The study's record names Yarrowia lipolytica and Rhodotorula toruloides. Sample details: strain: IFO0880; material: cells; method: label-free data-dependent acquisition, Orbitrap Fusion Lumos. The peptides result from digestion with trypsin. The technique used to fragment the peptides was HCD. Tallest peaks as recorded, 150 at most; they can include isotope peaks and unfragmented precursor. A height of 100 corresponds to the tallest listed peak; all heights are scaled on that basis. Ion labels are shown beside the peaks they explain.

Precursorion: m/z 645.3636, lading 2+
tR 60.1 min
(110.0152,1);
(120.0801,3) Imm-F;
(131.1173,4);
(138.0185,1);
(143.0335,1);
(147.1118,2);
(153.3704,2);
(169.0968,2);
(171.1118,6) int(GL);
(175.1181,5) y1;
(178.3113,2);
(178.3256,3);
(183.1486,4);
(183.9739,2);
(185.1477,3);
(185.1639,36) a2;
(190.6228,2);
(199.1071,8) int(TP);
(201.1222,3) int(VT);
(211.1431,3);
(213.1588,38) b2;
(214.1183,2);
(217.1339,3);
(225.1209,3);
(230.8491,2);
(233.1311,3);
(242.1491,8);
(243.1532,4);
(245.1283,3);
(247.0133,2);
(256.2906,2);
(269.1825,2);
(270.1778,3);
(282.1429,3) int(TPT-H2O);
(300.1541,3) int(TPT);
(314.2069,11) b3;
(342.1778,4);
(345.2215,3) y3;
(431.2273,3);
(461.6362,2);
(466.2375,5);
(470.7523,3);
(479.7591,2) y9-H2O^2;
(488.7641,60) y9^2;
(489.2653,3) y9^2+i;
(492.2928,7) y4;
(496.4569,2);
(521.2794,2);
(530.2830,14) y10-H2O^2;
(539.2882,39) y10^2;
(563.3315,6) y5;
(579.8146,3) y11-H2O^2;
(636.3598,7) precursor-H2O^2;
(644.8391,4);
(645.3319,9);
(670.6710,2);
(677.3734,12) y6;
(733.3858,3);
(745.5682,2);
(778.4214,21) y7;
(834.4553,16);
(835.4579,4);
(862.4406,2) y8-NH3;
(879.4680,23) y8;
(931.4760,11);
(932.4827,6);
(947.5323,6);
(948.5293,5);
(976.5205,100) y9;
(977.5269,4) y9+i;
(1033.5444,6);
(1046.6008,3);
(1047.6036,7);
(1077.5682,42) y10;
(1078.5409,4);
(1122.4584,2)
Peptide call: LVTPTTNAFGLR
Estimated confidence: high
Mods: none
Chemical formula: C58H96N16O17
Monoisotopic mass: 1288.7139 Da
Mass error: -1.0 ppm
Intensity explained: 72%
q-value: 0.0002
Observed mass: 1288.713 Da